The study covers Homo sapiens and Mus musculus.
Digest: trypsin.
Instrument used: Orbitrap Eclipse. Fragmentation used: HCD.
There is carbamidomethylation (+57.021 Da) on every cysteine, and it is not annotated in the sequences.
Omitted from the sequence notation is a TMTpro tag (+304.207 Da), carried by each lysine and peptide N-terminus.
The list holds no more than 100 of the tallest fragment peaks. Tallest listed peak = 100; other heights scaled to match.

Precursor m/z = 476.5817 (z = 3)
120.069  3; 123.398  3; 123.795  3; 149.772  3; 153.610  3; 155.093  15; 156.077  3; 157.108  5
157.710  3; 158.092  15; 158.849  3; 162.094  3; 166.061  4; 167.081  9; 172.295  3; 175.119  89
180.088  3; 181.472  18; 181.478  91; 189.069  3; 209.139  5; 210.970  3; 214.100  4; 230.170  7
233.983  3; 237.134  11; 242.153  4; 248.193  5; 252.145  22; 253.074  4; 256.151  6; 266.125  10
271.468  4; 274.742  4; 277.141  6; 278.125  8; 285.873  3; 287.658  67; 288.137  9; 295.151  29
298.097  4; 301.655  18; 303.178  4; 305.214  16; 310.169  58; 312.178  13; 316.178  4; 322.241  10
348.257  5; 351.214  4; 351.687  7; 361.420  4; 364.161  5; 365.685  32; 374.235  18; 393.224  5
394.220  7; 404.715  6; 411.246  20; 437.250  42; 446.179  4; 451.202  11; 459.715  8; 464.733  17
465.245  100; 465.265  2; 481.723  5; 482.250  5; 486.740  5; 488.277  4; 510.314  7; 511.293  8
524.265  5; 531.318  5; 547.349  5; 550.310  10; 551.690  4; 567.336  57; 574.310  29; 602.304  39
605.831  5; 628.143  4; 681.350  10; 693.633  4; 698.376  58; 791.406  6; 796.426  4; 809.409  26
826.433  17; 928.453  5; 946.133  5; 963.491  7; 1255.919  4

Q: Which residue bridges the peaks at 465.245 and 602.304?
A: Spacing 137.059 -> histidine (H), residue mass 137.059.

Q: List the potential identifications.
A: CHQMGVVHR 99%

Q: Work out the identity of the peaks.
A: y1-H2O = 157.108 | y1-NH3 = 158.092 | y1 = 175.119 | internal-MG = 189.069 | internal-VH-CO = 209.139 | internal-VH = 237.134 | internal-HQ = 266.125 | internal-MGV = 288.137 | y2-NH3 = 295.151 | b2 2+ = 301.655 | intact tag = 305.214 | y2 = 312.178 | b3 2+ = 365.685 | internal-GVVH = 393.224 | y3-NH3 = 394.220 | y3 = 411.246 | a1 = 437.250 | b5-NH3 2+ = 451.202 | b5 2+ = 459.715 | b1 = 465.245 | y8 2+ = 482.250 | y4 = 510.314 | y5-NH3 = 550.310 | y5 = 567.336 | a2 = 574.310 | b2 = 602.304 | y6-NH3 = 681.350 | y6 = 698.376 | y7-NH3 = 809.409 | y7 = 826.433 | y8 = 963.491